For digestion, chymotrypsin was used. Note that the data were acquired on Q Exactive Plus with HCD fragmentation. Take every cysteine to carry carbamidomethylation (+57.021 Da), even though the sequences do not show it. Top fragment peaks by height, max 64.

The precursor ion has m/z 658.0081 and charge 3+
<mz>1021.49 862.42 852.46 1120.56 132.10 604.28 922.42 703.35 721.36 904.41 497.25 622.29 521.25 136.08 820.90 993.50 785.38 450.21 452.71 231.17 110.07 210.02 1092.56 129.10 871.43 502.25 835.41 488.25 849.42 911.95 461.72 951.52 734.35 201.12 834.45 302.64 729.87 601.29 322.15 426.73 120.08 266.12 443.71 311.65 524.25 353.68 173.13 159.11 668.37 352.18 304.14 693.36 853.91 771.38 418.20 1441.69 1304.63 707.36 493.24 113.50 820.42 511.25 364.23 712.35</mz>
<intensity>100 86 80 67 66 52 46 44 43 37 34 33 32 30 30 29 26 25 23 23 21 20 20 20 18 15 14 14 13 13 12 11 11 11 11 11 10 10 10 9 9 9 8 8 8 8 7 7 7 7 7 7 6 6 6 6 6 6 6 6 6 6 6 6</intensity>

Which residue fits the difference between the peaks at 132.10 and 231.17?
The residue mass of valine (V) is 99.07, which matches the gap of 99.07.

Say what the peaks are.
132.10 -> y1+ +L, 231.17 -> y2+ +V, 668.37 -> y6+, 852.46 -> y8+ +PS, 426.73 -> y8++, 951.52 -> y9+ +V, 734.35 -> b6+, 418.20 -> b7++ +T, 922.42 -> b8+ +S, 461.72 -> b8++, 1021.49 -> b9+ +V, 511.25 -> b9++, 1120.56 -> b10+ +V, 721.36 -> b13++ +PSH, 785.38 -> b14++ +Q, 820.90 -> b15++ +A, 871.43 -> b16++ +T, 834.45 -> y8-H2O+, 904.41 -> b8-H2O+, 452.71 -> b8-H2O++, 502.25 -> b9-H2O++, 712.35 -> b13-H2O++, 862.42 -> b16-H2O++, 911.95 -> b17-H2O++, 993.50 -> a9+, 1092.56 -> a10+, 173.13 -> int(TV-CO), 201.12 -> int(TV), 266.12 -> int(HQ), 304.14 -> int(PSH-H2O), 322.15 -> int(PSH), 450.21 -> int(PSHQ), 521.25 -> int(PSHQA), 622.29 -> int(PSHQAT), 110.07 -> imm. H, 136.08 -> imm. Y

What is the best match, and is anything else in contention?
1) YEDRGITSVVPSHQATVL | confident

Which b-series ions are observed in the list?
b6, b7, b8, b9, b10, b13, b14, b15 and b16.

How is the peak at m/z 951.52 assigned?
The peak at m/z 951.52 is y9+: the last 9 residues (VPSHQATVL), charge 1+.

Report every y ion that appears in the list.
y1, y2, y6, y8 and y9.

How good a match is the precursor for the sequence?
Theoretical m/z 658.0093; mass error -1.9 ppm.